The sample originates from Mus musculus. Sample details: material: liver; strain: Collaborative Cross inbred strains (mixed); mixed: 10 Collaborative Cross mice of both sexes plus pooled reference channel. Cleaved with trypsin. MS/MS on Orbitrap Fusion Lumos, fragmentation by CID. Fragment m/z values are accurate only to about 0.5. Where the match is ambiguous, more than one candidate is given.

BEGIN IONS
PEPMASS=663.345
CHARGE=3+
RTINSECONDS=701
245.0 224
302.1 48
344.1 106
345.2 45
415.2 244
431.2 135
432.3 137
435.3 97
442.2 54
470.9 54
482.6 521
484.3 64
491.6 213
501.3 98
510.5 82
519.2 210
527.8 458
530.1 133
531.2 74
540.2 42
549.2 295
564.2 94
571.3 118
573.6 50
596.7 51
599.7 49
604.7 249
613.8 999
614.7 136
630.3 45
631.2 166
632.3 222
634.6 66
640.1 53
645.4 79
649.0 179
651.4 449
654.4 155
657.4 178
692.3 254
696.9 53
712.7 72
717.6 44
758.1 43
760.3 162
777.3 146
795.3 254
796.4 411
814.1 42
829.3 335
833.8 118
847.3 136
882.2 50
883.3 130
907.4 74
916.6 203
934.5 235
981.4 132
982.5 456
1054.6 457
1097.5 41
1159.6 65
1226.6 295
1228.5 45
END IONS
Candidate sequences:
1. (tmt)-MASLQSSPQHQELFR 0.99
Elemental formula: C83[13C]4H139N24[15N]O26S | Explained intensity: 38% | Cleavages seen: 12 of 14 | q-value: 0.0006 | Specificity: one end was not made by the enzyme | Order taken from the database: M1-A2, P8-Q9
Peak assignments: {"435.3": "y3", "564.2": "y4", "692.3": "y5", "829.3": "y6", "1054.6": "y8", "527.8": "y8^2", "1228.5": "y10", "432.3": "b2", "519.2": "b3", "632.3": "b4", "760.3": "b5", "847.3": "b6", "934.5": "b7", "1159.6": "b9", "649.0": "b10^2", "712.7": "b11^2", "777.3": "b12^2", "833.8": "b13^2", "907.4": "b14^2", "501.3": "b3-H2O", "415.2": "y6^2 or b2-NH3", "571.3": "y9^2 or b9-H2O^2", "657.4": "precursor-H2O^3"}